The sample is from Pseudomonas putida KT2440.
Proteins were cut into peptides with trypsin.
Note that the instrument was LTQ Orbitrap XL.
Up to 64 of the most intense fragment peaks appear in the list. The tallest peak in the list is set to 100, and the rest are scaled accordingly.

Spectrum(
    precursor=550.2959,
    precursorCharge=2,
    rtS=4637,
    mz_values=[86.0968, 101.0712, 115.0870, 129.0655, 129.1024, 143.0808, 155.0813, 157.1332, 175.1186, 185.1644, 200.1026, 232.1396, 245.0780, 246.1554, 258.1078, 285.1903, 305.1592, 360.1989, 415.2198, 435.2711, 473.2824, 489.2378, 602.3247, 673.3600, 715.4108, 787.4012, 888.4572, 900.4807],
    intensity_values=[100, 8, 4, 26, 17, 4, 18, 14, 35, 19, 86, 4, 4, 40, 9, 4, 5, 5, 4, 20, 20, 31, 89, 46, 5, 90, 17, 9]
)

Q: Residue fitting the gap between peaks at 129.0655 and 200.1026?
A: Taking the difference yields 71.0371, in agreement with alanine (A), residue mass 71.0371.

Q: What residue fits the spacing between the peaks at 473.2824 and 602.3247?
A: Measured gap 129.0423 versus residue mass 129.0426: a match to glutamate (E).

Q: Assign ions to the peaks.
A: 175.12 (y1 +R), 232.14 (y2 +G), 360.20 (y3 +Q), 473.28 (y4 +L), 602.32 (y5 +E), 673.36 (y6 +A), 787.40 (y7 +N), 900.48 (y8 +L), 129.07 (b2 +GA), 200.10 (b3 +A), 101.07 (a2), 115.09 (internal-AA-CO), 143.08 (internal-AA), 86.10 (imm. L/I)

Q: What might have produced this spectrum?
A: {"GAALNAELQGR": "high"}

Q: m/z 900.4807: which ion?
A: At m/z 900.4807: y8, corresponding to the last 8 residues (LNAELQGR), charge 1+.

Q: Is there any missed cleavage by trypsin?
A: None were missed.

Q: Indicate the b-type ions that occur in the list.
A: b2 and b3.

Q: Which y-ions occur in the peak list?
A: y1, y2, y3, y4, y5, y6, y7 and y8.